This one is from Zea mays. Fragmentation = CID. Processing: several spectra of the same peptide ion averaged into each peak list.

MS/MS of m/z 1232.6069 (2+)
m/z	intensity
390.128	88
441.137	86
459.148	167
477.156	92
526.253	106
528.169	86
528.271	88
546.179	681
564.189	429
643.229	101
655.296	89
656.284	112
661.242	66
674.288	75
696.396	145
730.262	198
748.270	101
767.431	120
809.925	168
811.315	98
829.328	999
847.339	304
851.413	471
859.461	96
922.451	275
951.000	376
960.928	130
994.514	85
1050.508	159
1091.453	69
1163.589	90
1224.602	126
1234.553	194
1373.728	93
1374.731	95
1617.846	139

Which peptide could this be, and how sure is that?
(ac)-MESSSPSVPFPLLQAPVESTYR (99%)

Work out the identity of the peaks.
{"b(3)": 390.128, "b(4)-H2O": 459.148, "b(4)": 477.156, "y(4)": 526.253, "int. PSVPF": 528.271, "b(5)-H2O": 546.179, "b(5)": 564.189, "b(6)-H2O": 643.229, "y(5)": 655.296, "b(6)": 661.242, "int. PFPLLQ": 696.396, "b(7)-H2O": 730.262, "b(7)": 748.270, "b(8)-H2O": 829.328, "b(8)": 847.339, "y(7)": 851.413, "y(8)": 922.451, "y(17)++": 951.000, "y(18)++": 994.514, "y(9)": 1050.508, "b(10)": 1091.453, "y(10)": 1163.589, "y(12)": 1373.728, "y(12) isotope": 1374.731, "y(14)": 1617.846}

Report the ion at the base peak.
Assignment for m/z 829.328: b(8)-H2O, i.e. the first 8 residues (MESSSPSV), charge 1+ after loss of water.

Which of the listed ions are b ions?
b3, b4, b5, b6, b7, b8 and b10.

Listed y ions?
y4, y5, y7, y8, y9, y10, y12, y14, y17 and y18.